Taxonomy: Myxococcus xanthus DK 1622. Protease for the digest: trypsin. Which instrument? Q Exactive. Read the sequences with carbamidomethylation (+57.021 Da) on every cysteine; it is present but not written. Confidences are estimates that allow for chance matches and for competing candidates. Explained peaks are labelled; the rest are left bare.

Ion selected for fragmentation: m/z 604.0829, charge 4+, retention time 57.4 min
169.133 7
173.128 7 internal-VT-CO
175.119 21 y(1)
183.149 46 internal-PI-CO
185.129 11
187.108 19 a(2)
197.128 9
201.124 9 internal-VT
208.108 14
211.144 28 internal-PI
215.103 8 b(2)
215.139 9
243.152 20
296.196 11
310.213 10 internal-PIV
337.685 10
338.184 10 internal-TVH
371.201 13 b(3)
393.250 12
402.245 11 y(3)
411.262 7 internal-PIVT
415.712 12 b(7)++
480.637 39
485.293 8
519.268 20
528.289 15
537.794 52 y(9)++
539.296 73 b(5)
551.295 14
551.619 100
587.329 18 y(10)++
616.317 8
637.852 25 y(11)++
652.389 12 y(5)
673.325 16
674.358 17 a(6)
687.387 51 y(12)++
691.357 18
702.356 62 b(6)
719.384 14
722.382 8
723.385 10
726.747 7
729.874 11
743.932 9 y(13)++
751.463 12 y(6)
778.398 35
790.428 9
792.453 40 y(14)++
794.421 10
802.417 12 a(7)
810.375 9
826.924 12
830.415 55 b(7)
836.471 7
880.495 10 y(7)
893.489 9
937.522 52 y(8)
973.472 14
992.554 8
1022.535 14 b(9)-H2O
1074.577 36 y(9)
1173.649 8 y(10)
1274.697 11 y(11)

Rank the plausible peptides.
DVRPAYQPIVTVHGEVLHNLR
How sure: 99%

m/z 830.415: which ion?
m/z: 830.415 | Ion: b(7) | Description: the first 7 residues (DVRPAYQ), charge 1+